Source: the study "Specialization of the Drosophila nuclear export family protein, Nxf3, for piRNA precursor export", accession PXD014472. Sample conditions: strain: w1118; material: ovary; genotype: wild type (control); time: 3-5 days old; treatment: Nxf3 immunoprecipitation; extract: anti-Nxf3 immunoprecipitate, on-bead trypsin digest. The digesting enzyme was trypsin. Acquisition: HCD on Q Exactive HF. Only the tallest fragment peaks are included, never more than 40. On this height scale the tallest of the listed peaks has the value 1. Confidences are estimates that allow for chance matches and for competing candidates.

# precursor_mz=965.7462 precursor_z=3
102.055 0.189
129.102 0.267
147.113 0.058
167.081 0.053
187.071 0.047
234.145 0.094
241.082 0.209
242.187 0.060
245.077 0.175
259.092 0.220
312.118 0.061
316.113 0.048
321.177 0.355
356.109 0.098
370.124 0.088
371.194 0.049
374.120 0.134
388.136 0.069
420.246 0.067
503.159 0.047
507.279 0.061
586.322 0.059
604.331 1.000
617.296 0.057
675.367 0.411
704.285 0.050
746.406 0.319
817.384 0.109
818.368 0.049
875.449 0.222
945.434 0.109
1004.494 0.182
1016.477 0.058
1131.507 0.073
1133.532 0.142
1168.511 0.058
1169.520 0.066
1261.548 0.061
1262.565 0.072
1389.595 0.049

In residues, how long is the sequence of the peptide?
Peptide length = 26 residues.

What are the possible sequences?
1. IKMEDAEQADEEDEEEEEAAPSVSSK, 99%

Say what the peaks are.
| m/z | ion |
|---|---|
| 102.055 | E immonium |
| 129.102 | y1-H2O |
| 147.113 | y1 |
| 187.071 | int. DA |
| 234.145 | y2 |
| 241.082 | int. EE-H2O |
| 242.187 | b2 |
| 245.077 | int. ED |
| 259.092 | int. EE |
| 316.113 | int. EDA |
| 321.177 | y3 |
| 356.109 | int. DEE-H2O |
| 370.124 | int. EEE-H2O |
| 371.194 | int. PSVS |
| 374.120 | int. DEE |
| 388.136 | int. EEE |
| 420.246 | y4 |
| 503.159 | int. EEDE |
| 507.279 | y5 |
| 586.322 | y6-H2O |
| 604.331 | y6 |
| 617.296 | b5 |
| 675.367 | y7 |
| 746.406 | y8 |
| 817.384 | b7 |
| 875.449 | y9 |
| 945.434 | b8 |
| 1004.494 | y10 |
| 1016.477 | b9 |
| 1131.507 | b10 |
| 1133.532 | y11 |
| 1262.565 | y12 |
| 1389.595 | b12 |